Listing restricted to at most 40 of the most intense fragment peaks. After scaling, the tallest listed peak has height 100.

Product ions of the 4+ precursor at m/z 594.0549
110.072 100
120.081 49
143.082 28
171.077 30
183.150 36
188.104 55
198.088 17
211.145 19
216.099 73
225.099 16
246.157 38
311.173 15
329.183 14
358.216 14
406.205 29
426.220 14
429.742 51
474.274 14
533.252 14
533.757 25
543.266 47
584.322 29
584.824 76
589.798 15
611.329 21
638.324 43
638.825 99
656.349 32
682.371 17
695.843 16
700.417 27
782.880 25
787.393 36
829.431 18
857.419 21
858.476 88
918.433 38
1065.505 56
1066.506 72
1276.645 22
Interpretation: HSGIVSFEHPDPAGLFAHLDAR [high, 90%]
PTMs: none
Formula: C107H157N31O31
Calculated monoisotopic mass: 2372.1662 Da
Mass error: +10.2 ppm
Explained intensity: 23%
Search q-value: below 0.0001
Residues whose order the peaks leave open: H1-S2, G3-E8, H9-D11, P12-L15, L19-D20, A21-R22
Fragment ions:
110.072  imm(H)
120.081  imm(F)
225.099  b2
246.157  y2
474.274  y4
584.322  y11++
589.798  precursor-NH3++++
611.329  y5
682.371  y6
829.431  y7
857.419  b8
Probable second peptide in the scan: NTSSNPIFMMIHSGSR/3 at m/z 593.62, with b2 216.099, y4 406.205, y5 543.266, y6 656.349, y7 787.393, y8 918.433, y9 1065.505

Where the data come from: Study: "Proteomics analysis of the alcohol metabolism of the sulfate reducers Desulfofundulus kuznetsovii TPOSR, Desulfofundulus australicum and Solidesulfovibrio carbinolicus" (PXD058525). Conditions of this sample: material: cells; genotype: wild type; treatment: electron donor: methanol; dose: 20 mM; medium: sulfate basal medium with cobalt and vitamin B12; time: mid-exponential phase. The peptides come from proteins digested with trypsin. Instrument = Orbitrap Exploris 480; fragmentation = HCD.